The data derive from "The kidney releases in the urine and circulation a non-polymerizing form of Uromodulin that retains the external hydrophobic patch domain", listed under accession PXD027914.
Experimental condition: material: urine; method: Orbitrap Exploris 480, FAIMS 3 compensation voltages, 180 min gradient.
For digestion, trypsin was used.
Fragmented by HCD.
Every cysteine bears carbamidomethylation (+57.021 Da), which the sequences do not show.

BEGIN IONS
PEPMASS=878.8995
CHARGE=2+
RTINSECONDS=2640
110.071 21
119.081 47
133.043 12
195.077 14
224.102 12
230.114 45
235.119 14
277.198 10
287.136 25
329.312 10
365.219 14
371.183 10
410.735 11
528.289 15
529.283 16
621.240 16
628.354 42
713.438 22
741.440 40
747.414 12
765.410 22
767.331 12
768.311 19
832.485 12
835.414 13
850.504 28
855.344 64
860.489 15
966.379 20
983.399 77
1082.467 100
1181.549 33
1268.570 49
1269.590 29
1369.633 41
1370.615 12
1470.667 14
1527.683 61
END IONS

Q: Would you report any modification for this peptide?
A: No, there is none to report.

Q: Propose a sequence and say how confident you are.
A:
#1 TQGTTSVVQSFNRGDC, 0.99

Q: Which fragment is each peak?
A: 133.043 [imm. C(cam)], 230.114 [b2], 287.136 [b3], 621.240 [y5], 768.311 [y6], 855.344 [y7], 966.379 [y8-NH3], 983.399 [y8], 1082.467 [y9], 1181.549 [y10], 1268.570 [y11], 1369.633 [y12], 1470.667 [y13], 1527.683 [y14]

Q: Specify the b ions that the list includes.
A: b2 and b3.

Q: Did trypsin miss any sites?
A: Yes; the enzyme missed 1, after R13.

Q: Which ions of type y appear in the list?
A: y5, y6, y7, y8, y9, y10, y11, y12, y13 and y14.